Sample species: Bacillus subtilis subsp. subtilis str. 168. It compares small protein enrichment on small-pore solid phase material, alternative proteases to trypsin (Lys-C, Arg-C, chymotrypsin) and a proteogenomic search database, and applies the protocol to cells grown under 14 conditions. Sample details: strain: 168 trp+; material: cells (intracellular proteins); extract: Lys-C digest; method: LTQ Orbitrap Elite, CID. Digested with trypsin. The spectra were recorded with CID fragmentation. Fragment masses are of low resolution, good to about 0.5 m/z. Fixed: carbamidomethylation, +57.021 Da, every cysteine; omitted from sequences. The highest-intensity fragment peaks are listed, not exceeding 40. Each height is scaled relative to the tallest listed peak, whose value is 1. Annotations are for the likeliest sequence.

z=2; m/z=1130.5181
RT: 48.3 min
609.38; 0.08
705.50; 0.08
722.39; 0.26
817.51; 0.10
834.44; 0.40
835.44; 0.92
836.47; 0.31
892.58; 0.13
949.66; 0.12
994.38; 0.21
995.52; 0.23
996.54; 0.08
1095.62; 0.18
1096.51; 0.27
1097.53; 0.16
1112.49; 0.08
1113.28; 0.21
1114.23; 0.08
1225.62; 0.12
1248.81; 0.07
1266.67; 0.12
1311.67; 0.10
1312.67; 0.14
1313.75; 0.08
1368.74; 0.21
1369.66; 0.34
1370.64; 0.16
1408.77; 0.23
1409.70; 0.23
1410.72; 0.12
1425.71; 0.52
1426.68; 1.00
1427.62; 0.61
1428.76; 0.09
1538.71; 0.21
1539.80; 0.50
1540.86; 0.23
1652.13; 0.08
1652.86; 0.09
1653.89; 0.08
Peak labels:
mz,ion
834.44,y8
994.38,y9
1095.62,y10
1311.67,y12
1368.74,y13
1425.71,y14
1538.71,y15
609.38,b5
722.39,b6
835.44,b7
892.58,b8
949.66,b9
1266.67,b12
1426.68,b13
705.50,b6-NH3
1248.81,b12-H2O
1408.77,b13-H2O
836.47,b7+i
1427.62,b13+i
Top hit: GYFQLILGGSETCPSCQGTGK - fairly high, 90%
Formula: C96H150N26O33S2
Error: -3.7 ppm
Explained intensity: 62%
Cleavages seen: 8 of 20
From protein: Uncharacterized protein YuiA (yuiA, O32110)
Observed mass: 2259.022 Da